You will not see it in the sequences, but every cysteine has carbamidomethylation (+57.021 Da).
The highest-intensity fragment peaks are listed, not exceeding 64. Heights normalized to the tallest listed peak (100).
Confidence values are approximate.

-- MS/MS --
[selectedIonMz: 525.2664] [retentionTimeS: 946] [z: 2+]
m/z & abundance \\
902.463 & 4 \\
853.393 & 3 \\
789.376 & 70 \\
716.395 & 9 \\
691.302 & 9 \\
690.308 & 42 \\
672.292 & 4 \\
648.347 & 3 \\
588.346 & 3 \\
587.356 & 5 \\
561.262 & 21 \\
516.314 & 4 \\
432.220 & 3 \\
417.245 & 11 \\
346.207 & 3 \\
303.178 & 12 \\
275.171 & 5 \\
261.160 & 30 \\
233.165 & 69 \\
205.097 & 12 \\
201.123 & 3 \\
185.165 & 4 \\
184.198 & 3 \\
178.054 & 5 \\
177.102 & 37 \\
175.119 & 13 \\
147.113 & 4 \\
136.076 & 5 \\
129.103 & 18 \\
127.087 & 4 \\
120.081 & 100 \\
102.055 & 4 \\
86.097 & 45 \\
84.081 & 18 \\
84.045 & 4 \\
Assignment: FLVEEEQR
Reliability: 0.99
Elemental formula: C46H72N12O16 | Monoisotopic mass: 1048.5189 Da | Precursor error: -0.6 ppm | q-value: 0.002 | From protein: E3 ubiquitin-protein ligase TRIM21 (TRIM21, P19474) | Residues: 188-195 | Protein's organism: Homo sapiens | Precursor neutral mass: 1048.518 Da | Peptide ends: one end was not made by the enzyme
Annotated peaks: y1 = 175.119 | y2 = 303.178 | y3 = 432.220 | y4 = 561.262 | y5 = 690.308 | y6 = 789.376 | y7 = 902.463 | b2 = 261.160 | y5-H2O = 672.292 | a2 = 233.165 | imm E-H2O = 84.045 | imm L/I = 86.097 | imm E = 102.055 | imm F = 120.081

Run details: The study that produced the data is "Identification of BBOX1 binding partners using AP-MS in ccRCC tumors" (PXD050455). Species: Homo sapiens. Conditions of this sample: material: cell-derived xenograft tumor; extract: HA-agarose immunoprecipitate, tryptic digest. Digested with trypsin. Precursors were fragmented using HCD; instrument: Q Exactive HF.